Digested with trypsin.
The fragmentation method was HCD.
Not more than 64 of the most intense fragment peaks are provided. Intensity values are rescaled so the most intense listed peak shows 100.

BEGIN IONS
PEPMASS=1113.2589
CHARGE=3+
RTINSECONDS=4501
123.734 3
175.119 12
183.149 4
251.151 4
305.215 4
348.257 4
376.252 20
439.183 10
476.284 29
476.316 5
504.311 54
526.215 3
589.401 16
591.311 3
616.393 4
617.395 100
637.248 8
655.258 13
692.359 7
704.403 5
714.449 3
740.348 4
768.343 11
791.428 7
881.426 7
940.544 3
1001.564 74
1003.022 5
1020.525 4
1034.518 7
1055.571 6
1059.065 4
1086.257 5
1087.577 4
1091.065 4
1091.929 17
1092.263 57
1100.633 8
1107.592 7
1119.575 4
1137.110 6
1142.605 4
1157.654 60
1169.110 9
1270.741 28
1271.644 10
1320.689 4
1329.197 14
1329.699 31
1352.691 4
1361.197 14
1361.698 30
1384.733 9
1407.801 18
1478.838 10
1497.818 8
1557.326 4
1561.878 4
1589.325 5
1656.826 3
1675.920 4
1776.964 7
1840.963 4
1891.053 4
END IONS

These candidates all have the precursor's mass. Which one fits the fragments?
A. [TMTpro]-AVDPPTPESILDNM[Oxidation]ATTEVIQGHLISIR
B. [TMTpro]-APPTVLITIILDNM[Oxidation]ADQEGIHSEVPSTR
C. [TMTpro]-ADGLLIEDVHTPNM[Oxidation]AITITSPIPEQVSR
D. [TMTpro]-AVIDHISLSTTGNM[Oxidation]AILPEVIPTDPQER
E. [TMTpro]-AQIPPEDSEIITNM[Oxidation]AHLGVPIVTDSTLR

Choice E ([TMTpro]-AQIPPEDSEIITNM[Oxidation]AHLGVPIVTDSTLR).

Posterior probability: 99%
Fragment matches: 175.119 y1 | 251.151 int(HL) | 305.215 cleaved tag | 348.257 a1 | 376.252 b1 | 439.183 int(PPED) | 476.284 y4 | 476.316 a2 | 504.311 b2 | 526.215 int(PPEDS) | 589.401 a3 | 591.311 y5 | 617.395 b3 | 655.258 int(PPEDSE) | 692.359 y6 | 704.403 y13++ | 714.449 b4 | 791.428 y7 | 940.544 b6 | 1001.564 y9 | 1034.518 b16++ | 1055.571 b7 | 1091.065 b17++ | 1091.929 p-CH4SO+++ | 1092.263 p-CH4SO+++ isotope | 1100.633 y10 | 1107.592 p-NH3+++ | 1119.575 b18++ | 1142.605 b8 | 1157.654 y11 | 1169.110 b19++ | 1270.741 y12 | 1271.644 b9 | 1329.197 y25-CH4SO++ | 1329.699 y25-CH4SO++ isotope | 1352.691 y25-NH3++ | 1361.197 y25++ | 1361.698 y25++ isotope | 1384.733 b10 | 1407.801 y13 | 1478.838 y14 | 1497.818 b11 | 1561.878 y15-CH4SO | 1675.920 y16-CH4SO | 1776.964 y17-CH4SO | 1840.963 y17